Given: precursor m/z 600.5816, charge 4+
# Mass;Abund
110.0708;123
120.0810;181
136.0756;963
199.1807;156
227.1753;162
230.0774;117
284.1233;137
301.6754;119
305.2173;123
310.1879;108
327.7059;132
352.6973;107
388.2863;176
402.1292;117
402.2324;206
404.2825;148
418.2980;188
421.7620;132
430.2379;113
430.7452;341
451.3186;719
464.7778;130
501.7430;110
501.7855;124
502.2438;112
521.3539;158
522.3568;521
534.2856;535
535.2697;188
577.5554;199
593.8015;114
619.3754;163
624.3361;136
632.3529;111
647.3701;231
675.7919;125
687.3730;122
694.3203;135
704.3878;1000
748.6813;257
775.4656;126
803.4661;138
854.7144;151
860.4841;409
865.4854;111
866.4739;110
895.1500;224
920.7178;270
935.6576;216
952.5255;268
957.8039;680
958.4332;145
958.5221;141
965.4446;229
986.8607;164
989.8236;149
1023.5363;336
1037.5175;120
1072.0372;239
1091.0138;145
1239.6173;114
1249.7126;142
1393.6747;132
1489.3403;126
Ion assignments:
136.08  imm Y
199.18  LL-28 internal
227.18  LL internal
230.08  DN internal
305.22  tag ion
310.19  y3-17^2
402.13  GDND internal
451.32  y1
522.36  y2
534.29  b2
619.38  a3
632.35  y9^2
647.37  b3
687.37  b4-17
704.39  b4
775.47  a5
803.47  b5
860.48  b6
865.49  y5
1023.54  b7
1037.52  y7
1249.71  b9
Best match: [TMTpro]-NDLGVGYLLIGDNDNAK[TMTpro] - confident
Modified residues: a TMTpro tag on the N-terminus and a TMTpro tag on K17
Elemental formula: C93[13C]14H173N23[15N]4O34
Calculated mass: 2398.2989 Da
Precursor mass error: -0.7 ppm
Intensity explained: 47%
Bonds covered: 12 of 16
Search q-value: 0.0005
Protein match: Aspartyl/asparaginyl beta-hydroxylase (ASPH, Q12797)

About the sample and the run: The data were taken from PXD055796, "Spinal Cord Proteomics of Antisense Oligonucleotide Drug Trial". The analysed material came from Homo sapiens. Recorded for this sample: run type: fraction series; material: spinal cord tissue; extract: high-pH reversed-phase peptide fraction; fraction: 87. Digestion: trypsin. Mass spectrometer Orbitrap Astral, fragmentation HCD.